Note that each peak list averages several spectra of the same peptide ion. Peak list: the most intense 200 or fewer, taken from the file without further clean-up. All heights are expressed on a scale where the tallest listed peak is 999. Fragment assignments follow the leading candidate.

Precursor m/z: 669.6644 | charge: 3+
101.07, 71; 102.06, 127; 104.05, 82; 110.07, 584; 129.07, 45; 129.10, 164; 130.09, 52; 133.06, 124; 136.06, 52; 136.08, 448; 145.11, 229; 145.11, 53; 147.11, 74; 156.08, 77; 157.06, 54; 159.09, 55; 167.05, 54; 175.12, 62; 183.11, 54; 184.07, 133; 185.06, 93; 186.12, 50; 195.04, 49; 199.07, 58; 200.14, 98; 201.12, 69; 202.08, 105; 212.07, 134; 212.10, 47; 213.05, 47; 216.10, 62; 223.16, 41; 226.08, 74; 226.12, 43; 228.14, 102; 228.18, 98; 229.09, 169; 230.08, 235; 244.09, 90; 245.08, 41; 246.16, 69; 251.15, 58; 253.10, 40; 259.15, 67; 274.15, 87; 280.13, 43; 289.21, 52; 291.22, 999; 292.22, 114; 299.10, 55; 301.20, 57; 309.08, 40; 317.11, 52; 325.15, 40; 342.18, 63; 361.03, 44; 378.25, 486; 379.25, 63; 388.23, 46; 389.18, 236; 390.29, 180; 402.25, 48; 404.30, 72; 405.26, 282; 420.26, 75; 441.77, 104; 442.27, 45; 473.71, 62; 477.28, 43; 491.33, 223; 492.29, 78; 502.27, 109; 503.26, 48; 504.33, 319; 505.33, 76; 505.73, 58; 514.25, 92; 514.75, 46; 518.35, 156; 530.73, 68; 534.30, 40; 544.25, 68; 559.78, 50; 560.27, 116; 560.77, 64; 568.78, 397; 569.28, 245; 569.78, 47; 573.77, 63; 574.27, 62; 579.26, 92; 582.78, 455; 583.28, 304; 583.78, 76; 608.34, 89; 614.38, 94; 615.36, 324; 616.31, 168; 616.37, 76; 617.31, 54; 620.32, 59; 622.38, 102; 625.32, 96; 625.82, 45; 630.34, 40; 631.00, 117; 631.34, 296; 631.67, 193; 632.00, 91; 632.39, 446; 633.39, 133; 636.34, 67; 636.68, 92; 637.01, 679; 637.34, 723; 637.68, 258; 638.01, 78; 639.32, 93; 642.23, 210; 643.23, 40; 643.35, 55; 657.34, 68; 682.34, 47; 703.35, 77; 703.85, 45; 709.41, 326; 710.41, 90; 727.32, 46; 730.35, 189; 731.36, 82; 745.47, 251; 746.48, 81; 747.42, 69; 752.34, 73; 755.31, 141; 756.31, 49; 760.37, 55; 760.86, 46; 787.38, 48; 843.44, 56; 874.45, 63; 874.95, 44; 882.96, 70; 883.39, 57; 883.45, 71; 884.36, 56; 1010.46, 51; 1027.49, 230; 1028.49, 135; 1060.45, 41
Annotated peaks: 101.07 [immonium Q] | 102.06 [immonium E] | 110.07 [immonium H] | 145.11 [intact tag] | 200.14 [internal-LN-CO] | 223.16 [internal-HL-CO] | 228.14 [internal-LN] | 229.09 [internal-NN] | 246.16 [a1] | 251.15 [internal-HL] | 253.10 [internal-DH] | 274.15 [b1] | 291.22 [y1] | 292.22 [y1 M+1] | 342.18 [internal-LNN] | 389.18 [b2] | 390.29 [y2] | 441.77 [y6^2] | 442.27 [y6^2 M+1] | 502.27 [b3] | 503.26 [b3 M+1] | 504.33 [y3] | 505.33 [y3 M+1] | 573.77 [y8-H2O^2] | 574.27 [y8-H2O^2 M+1] | 614.38 [y4-H2O] | 615.36 [y4-NH3] | 616.31 [b4] | 616.37 [y4-NH3 M+1] | 617.31 [b4 M+1] | 632.39 [y4] | 633.39 [y4 M+1] | 637.01 [precursor-H3PO4^3] | 637.34 [precursor-H3PO4^3 M+1] | 637.68 [precursor-H3PO4^3 M+2] | 638.01 [precursor-H3PO4^3 M+3] | 703.35 [b11-H3PO4^2] | 703.85 [b11-H3PO4^2 M+1] | 730.35 [b5] | 731.36 [b5 M+1] | 745.47 [y5] | 746.48 [y5 M+1] | 752.34 [b11^2] | 760.37 [b12-H3PO4^2] | 843.44 [b6] | 1027.49 [b8-H3PO4] | 1028.49 [b8-H3PO4 M+1]
Leading candidate: (+144.10)-EDLNNIS(+79.97)DHLQNVK(+144.10), 99%
Formula: C76[13C]6H136N23[15N]2O31P
Monoisotopic mass: 2005.9714 Da
Share of listed intensity explained: 45%

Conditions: This one is from Plasmodium falciparum. Fragmentation: HCD.